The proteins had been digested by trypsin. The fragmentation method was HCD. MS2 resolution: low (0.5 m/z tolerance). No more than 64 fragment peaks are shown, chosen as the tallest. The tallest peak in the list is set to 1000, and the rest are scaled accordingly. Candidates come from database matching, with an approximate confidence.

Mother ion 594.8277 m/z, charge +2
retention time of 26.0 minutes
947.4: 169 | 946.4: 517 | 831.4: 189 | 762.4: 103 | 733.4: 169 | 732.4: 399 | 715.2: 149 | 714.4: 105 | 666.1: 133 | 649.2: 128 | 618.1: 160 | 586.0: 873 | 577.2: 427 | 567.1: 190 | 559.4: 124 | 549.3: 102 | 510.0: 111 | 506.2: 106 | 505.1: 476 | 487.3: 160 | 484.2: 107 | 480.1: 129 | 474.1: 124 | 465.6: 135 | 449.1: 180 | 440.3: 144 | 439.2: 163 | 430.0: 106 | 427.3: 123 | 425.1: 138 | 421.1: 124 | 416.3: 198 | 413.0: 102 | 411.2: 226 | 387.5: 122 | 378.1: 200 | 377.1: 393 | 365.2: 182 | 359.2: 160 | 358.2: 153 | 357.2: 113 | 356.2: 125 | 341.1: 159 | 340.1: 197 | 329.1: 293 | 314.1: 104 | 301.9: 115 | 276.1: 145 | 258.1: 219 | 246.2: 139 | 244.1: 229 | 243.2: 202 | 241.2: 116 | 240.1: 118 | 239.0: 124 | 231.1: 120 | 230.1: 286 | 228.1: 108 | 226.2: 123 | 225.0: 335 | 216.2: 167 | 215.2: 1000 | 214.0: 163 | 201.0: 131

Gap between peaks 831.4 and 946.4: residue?
Gap of 115.0 observed, consistent with residue mass 115.0 for aspartate (D).

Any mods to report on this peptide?
None.

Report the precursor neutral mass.
From (m/z − 1.00728) × 2 we get 1187.641 Da.

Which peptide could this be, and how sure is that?
ELDVNIKTEK (99%)

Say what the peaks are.
215.2: a2+ | 225.0: b2-H2O+ | 243.2: b2+ | 276.1: y2+ | 340.1: b3-H2O+ | 359.2: y3-H2O+ | 377.1: y3+ | 416.3: y7++ | 439.2: b4-H2O+ | 505.1: y4+ | 506.2: y4+ M+1 | 586.0: precursor-H2O++ | 732.4: y6+ | 733.4: y6+ M+1 | 831.4: y7+ | 946.4: y8+ | 947.4: y8+ M+1

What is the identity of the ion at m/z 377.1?
Peak m/z 377.1 -> y3+: the last 3 residues (TEK), charge 1+.

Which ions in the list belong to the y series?
y2, y3, y4, y6, y7 and y8.

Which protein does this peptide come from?
Swarming motility protein SwrC (swrC, O31501), residues 777 to 786.